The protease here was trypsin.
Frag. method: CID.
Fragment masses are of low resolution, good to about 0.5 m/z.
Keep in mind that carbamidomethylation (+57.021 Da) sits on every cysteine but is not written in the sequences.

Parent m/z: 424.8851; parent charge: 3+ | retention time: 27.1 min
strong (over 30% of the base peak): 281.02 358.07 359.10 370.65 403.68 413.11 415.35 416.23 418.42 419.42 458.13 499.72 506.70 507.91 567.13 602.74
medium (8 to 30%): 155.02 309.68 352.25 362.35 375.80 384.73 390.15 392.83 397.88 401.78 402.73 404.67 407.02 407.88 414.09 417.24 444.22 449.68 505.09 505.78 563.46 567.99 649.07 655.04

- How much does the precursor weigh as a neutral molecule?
  M = (m/z − 1.00728) × 3 = 1271.633 Da.

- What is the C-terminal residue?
  Lysine, written K.

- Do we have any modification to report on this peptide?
  Yes, namely oxidation on M7.

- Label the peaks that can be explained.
  358.07 y3, 506.70 y8(2+) or b8(2+), 458.13 b7(2+), 359.10 y3 M+1, 384.73 b6(2+), 505.09 y4, 563.46 y9(2+), 309.68 y5(2+)

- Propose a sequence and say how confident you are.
  FLHEQLM[+15.9949]PNK (99%)